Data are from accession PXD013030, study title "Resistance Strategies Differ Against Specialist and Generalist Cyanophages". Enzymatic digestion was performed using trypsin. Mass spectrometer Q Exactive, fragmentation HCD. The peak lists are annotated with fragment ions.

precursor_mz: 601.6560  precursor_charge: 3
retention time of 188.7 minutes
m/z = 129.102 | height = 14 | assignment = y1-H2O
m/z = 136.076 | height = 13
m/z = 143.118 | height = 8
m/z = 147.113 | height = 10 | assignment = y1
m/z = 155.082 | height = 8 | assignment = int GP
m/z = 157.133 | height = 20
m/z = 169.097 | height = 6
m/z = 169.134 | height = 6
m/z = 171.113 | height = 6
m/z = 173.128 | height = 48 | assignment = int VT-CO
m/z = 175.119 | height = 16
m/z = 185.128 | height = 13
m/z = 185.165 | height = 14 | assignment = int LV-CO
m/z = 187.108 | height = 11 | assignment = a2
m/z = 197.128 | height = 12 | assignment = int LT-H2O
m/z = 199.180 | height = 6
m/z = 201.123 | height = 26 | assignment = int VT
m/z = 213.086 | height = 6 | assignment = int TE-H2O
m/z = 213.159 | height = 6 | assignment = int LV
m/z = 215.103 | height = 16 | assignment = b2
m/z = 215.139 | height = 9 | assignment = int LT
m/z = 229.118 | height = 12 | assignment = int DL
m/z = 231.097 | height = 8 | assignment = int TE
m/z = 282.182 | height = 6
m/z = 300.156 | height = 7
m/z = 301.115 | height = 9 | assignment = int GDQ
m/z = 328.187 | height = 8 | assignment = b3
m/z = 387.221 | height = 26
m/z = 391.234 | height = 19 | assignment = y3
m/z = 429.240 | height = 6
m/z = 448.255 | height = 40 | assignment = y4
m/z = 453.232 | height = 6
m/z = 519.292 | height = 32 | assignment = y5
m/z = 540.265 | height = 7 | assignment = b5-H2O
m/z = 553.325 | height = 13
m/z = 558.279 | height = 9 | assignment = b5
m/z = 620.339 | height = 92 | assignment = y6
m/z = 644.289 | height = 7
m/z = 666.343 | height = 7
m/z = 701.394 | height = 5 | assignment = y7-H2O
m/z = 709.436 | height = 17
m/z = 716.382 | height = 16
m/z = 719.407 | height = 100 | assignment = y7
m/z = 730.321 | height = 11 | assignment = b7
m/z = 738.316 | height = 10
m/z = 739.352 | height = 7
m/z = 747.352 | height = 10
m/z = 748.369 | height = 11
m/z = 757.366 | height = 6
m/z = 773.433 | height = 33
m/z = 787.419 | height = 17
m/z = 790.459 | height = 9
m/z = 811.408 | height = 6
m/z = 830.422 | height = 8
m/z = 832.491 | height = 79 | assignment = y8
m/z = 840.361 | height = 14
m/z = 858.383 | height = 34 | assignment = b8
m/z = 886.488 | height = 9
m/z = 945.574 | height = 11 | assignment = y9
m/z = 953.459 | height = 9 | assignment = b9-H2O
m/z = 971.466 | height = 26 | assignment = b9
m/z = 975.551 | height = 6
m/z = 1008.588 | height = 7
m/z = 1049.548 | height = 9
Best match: VDLTEGDQILVTAGPFK (99%)
Intensity explained: 65%
Cleavages seen: 12 of 16
Order not shown by the fragments: V1-D2, T4-E5, G6-D7, P15-F16